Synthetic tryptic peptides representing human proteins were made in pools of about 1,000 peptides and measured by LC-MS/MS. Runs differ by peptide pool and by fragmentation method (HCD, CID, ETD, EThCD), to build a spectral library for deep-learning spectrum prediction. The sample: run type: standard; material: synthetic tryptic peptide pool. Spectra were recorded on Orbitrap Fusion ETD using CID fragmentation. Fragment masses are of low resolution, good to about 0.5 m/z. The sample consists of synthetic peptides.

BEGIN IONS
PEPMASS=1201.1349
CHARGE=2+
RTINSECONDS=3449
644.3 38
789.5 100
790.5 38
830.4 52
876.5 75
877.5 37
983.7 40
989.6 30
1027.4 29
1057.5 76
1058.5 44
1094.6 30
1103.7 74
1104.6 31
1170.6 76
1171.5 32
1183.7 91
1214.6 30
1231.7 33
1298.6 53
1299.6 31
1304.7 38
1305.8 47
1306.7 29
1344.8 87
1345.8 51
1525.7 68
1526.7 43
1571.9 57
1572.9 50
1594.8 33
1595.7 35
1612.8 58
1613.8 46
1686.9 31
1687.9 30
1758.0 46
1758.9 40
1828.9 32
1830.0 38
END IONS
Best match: ANYSHAADNILQNLSPLTAFLK
Certainty: 99%
Close rivals: none
Modifications: none | Elemental formula: C108H169N29O33 | Cleavages seen: 12 of 21 | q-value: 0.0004 | Neutral mass: 2400.255 Da | Stretches of unproven order: A1-Y3, N9-I10, P16-K22
Annotation: 789.5 -> y7; 876.5 -> y8; 989.6 -> y9; 1103.7 -> y10; 1231.7 -> y11; 1344.8 -> y12; 1571.9 -> y14; 1686.9 -> y15; 1758.0 -> y16; 1828.9 -> y17; 983.7 -> y18++; 1027.4 -> y19++; 644.3 -> b6; 830.4 -> b8; 1057.5 -> b10; 1170.6 -> b11; 1298.6 -> b12; 1525.7 -> b14; 1612.8 -> b15; 1214.6 -> y11-NH3; 1594.8 -> b15-H2O; 790.5 -> y7 isotope; 877.5 -> y8 isotope; 1058.5 -> b10 isotope; 1104.6 -> y10 isotope; 1171.5 -> b11 isotope; 1299.6 -> b12 isotope; 1345.8 -> y12 isotope; 1526.7 -> b14 isotope; 1572.9 -> y14 isotope; 1613.8 -> b15 isotope; 1687.9 -> y15 isotope; 1758.9 -> y16 isotope; 1830.0 -> y17 isotope